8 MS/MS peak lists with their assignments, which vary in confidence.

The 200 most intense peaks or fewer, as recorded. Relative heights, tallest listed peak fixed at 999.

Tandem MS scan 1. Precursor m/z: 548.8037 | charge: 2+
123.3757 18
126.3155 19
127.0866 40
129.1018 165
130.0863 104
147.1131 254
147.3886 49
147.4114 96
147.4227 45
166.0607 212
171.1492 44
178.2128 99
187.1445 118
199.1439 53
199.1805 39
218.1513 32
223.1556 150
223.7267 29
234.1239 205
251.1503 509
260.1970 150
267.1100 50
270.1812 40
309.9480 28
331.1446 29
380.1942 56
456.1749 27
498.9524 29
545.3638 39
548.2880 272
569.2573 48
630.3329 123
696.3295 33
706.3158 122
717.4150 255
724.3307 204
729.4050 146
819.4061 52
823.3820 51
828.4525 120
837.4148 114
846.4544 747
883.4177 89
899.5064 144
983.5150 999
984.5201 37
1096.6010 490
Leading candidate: LHEGDATLLK 0.98
Precursor mass error: +0.4 ppm
Order not fixed by the main ion series: G4-D5, A6-T7
Matched peaks: {"129.1018": "y1-H2O", "130.0863": "y1-NH3", "147.1131": "y1", "223.1556": "a2", "251.1503": "b2", "260.1970": "y2", "267.1100": "internal HE", "380.1942": "b3", "545.3638": "y5", "696.3295": "a7", "706.3158": "b7-H2O", "717.4150": "y7", "724.3307": "b7", "819.4061": "b8-H2O", "828.4525": "y8-H2O", "837.4148": "b8", "846.4544": "y8", "983.5150": "y9", "984.5201": "y9 M+1", "1096.6010": "precursor"}

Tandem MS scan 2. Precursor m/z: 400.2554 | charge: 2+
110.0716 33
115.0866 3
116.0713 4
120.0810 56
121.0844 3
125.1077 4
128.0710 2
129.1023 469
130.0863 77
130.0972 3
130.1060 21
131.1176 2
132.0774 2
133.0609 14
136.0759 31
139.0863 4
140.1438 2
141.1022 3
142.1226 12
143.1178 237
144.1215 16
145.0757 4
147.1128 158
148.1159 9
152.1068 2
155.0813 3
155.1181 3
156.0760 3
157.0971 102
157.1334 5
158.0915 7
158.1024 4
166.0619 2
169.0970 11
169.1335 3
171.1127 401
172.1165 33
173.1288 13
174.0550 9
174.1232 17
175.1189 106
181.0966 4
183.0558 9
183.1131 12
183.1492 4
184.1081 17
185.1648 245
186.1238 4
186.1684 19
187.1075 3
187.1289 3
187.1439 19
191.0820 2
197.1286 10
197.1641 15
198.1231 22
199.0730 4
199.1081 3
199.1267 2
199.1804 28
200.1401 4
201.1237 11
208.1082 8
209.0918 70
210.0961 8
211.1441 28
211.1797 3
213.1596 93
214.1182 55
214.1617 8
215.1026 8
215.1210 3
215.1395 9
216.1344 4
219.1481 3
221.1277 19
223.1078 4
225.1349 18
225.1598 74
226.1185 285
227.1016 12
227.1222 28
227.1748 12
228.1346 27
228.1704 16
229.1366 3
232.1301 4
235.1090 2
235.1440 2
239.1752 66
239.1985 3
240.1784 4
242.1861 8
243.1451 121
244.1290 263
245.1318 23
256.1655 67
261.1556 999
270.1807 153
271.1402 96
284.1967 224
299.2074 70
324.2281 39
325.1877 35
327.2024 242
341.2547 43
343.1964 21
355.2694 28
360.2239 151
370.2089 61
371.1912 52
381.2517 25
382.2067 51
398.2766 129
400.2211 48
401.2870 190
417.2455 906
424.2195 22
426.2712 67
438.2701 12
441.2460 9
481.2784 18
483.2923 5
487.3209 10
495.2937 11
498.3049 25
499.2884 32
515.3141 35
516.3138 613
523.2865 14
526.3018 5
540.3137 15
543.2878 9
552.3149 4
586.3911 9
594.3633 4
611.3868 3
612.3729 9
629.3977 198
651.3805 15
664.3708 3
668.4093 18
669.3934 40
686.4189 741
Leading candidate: LGLVGVNK 0.98
Precursor mass error: -0.1 ppm
Order not fixed by the main ion series: none
Matched peaks: {"129.1023": "y1-H2O", "130.0863": "y1-NH3", "130.1060": "y1-H2O M+1", "143.1178": "a2", "144.1215": "a2 M+1", "147.1128": "y1", "148.1159": "y1 M+1", "157.0971": "internal VG", "158.1024": "internal VG M+1", "171.1127": "b2", "172.1165": "b2 M+1", "185.1648": "internal LV-CO", "186.1238": "internal VN-CO", "186.1684": "internal LV-CO M+1", "213.1596": "internal LV", "214.1182": "internal VN", "214.1617": "internal LV M+1", "215.1210": "internal VN M+1", "243.1451": "y2-H2O", "244.1290": "y2-NH3", "245.1318": "y2-NH3 M+1", "256.1655": "internal VGV", "261.1556": "y2", "270.1807": "internal GLV", "271.1402": "internal GVN", "284.1967": "b3", "327.2024": "internal GLVG", "343.1964": "y3-NH3", "360.2239": "y3", "370.2089": "internal VGVN", "417.2455": "y4", "499.2884": "y5-NH3", "516.3138": "y5", "612.3729": "y6-NH3", "629.3977": "y6", "669.3934": "y7-NH3", "686.4189": "y7"}

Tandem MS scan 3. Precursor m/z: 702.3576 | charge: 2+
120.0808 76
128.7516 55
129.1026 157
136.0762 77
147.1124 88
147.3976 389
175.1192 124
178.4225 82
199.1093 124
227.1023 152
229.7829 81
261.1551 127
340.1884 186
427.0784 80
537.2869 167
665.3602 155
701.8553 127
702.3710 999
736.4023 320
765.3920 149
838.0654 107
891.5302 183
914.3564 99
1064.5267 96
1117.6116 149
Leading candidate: not identified

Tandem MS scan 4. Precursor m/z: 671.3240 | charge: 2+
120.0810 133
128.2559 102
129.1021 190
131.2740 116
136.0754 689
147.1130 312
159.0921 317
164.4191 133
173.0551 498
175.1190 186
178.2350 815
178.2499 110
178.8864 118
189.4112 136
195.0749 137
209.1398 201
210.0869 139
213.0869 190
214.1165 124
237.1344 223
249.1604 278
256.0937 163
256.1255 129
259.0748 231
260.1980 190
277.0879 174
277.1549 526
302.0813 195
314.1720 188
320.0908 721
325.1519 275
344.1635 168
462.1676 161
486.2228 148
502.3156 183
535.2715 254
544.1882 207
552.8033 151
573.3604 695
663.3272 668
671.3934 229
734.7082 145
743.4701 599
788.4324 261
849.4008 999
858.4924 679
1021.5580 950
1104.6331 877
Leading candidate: no reliable match

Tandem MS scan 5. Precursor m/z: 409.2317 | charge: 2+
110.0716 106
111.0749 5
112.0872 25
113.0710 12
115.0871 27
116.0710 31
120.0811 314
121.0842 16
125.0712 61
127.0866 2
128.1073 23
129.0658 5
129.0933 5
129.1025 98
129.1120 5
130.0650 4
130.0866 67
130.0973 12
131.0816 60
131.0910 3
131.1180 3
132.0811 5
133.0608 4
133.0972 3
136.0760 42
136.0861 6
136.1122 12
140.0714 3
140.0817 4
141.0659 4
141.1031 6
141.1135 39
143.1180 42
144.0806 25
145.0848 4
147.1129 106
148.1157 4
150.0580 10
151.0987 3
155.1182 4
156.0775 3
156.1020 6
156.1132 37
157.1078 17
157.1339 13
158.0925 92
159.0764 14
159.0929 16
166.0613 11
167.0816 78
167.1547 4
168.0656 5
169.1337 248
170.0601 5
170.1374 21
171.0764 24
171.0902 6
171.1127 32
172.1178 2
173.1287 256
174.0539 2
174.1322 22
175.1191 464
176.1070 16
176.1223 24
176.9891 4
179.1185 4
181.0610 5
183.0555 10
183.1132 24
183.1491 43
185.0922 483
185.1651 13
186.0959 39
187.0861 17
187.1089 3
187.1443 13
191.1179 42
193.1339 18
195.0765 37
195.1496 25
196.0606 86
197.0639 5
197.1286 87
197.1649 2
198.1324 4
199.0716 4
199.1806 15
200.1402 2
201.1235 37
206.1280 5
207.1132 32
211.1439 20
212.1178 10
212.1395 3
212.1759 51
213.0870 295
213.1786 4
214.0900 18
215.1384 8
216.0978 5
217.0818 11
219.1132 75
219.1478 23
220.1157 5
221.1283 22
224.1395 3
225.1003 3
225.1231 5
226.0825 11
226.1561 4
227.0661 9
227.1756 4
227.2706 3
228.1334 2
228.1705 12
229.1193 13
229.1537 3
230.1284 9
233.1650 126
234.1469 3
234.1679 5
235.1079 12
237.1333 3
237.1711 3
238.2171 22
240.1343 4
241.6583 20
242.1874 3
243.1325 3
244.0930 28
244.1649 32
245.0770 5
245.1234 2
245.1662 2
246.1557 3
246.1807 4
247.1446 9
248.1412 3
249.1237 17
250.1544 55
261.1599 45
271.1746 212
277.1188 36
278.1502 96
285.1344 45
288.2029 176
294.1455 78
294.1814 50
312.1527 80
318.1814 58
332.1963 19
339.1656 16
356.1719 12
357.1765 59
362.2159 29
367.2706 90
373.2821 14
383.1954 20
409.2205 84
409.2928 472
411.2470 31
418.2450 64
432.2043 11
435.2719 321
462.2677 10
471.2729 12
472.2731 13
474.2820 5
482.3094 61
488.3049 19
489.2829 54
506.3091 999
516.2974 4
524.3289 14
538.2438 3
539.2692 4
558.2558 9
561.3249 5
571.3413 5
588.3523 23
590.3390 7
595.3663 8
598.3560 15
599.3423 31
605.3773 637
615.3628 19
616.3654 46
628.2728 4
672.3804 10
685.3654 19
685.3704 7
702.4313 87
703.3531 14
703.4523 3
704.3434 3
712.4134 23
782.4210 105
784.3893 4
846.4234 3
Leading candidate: DPVAFLR 0.95
Precursor mass error: -0.7 ppm
Order not fixed by the main ion series: none
Matched peaks: {"112.0872": "imm(R-NH3)", "120.0811": "imm(F)", "121.0842": "imm(F) M+1", "129.1120": "imm(R)", "143.1180": "internal VA-CO", "157.1078": "y1-H2O", "158.0925": "y1-NH3", "169.1337": "internal PV-CO", "170.1374": "internal PV-CO M+1", "171.1127": "internal VA", "172.1178": "internal VA M+1", "175.1191": "y1", "176.1223": "y1 M+1", "185.0922": "a2", "186.0959": "a2 M+1", "191.1179": "internal AF-CO", "195.0765": "b2-H2O", "197.1286": "internal PV", "198.1324": "internal PV M+1", "213.0870": "b2", "214.0900": "b2 M+1", "219.1132": "internal AF", "220.1157": "internal AF M+1", "233.1650": "internal FL-CO", "234.1679": "internal FL-CO M+1", "261.1599": "internal FL", "271.1746": "y2-NH3", "288.2029": "y2", "294.1455": "b3-H2O", "312.1527": "b3", "318.1814": "internal VAF", "332.1963": "internal AFL", "383.1954": "b4", "418.2450": "y3-NH3", "435.2719": "y3", "489.2829": "y4-NH3", "506.3091": "y4", "588.3523": "y5-NH3", "605.3773": "y5", "702.4313": "y6"}

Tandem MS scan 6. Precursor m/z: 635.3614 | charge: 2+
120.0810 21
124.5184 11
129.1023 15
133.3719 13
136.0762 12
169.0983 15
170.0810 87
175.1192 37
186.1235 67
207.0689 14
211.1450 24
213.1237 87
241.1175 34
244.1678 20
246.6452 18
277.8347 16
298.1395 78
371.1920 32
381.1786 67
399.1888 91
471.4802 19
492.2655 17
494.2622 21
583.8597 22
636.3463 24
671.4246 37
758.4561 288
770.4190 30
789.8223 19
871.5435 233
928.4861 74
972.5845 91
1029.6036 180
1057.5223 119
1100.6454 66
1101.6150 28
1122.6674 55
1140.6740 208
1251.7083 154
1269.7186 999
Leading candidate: unknown

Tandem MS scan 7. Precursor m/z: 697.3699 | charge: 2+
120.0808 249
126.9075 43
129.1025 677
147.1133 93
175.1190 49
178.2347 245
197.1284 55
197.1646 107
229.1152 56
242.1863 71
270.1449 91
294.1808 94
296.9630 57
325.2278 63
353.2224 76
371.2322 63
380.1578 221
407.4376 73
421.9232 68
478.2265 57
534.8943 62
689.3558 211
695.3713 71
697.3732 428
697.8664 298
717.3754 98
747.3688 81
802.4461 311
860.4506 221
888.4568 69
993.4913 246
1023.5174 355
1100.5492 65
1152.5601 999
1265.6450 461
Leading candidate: KIEAKYDEIER 0.80
Matched peaks: {"175.1190": "y1", "242.1863": "b2", "353.2224": "b3-H2O", "371.2322": "b3", "697.3732": "precursor²⁺", "1023.5174": "y8", "1152.5601": "y9", "1265.6450": "y10"}

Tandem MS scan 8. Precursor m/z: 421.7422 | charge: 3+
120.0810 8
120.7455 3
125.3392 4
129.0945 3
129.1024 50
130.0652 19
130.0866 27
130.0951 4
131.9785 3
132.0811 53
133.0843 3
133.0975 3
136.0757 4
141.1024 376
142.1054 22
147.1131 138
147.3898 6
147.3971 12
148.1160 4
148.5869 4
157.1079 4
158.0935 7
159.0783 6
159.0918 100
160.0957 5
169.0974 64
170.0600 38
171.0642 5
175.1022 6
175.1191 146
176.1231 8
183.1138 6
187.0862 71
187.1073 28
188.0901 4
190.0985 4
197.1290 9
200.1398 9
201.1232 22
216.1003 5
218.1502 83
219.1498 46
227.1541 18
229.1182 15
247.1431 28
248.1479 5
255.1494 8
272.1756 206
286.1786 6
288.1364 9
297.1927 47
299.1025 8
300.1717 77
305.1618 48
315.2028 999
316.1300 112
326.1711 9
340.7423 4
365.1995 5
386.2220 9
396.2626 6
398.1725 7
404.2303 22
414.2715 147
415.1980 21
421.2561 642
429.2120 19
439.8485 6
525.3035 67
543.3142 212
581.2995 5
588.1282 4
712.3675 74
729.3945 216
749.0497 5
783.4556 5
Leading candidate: no peptide assigned

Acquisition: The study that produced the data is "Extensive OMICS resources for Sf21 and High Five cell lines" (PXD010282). Species listed for the study: Spodoptera frugiperda and Trichoplusia ni. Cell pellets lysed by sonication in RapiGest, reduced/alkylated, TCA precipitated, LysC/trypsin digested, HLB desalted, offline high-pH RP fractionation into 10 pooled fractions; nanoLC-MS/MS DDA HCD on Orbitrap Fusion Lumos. Protease: trypsin. The software merged each recognised isotope cluster into one peak at charge 1.